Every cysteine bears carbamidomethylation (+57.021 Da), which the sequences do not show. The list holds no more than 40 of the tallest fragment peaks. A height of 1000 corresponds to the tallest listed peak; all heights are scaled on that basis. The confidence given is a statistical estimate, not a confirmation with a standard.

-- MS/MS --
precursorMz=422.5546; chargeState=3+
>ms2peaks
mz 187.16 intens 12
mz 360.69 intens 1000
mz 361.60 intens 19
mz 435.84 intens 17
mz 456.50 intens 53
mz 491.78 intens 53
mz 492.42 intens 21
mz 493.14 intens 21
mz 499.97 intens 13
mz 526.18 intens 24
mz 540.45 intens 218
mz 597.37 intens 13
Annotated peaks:
187.16: b2
360.69: y10+++
456.50: y8++
491.78: y9++
540.45: y10++
597.37: y5
Proposed peptide: DAPAGEKPEPVR
Certainty: 90%
Lower-ranked matches: none in contention
Error: +0.6 ppm
Share of listed intensity explained: 92%
Backbone bonds with an ion: 4 of 11
Precursor neutral mass: 1264.642 Da
Stretches of unproven order: D1-A2, G5-K7, P8-R12

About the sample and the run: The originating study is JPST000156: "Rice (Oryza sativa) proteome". The sample comes from Oryza sativa. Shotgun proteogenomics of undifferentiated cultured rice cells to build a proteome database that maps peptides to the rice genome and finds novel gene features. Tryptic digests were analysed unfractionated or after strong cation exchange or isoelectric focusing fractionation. Sample conditions: material: undifferentiated cultured cells; extract: tryptic digest. Peptides were produced with trypsin as the protease. Tandem mass spectra were obtained on LTQ Orbitrap. MS2 resolution: low (0.5 m/z tolerance).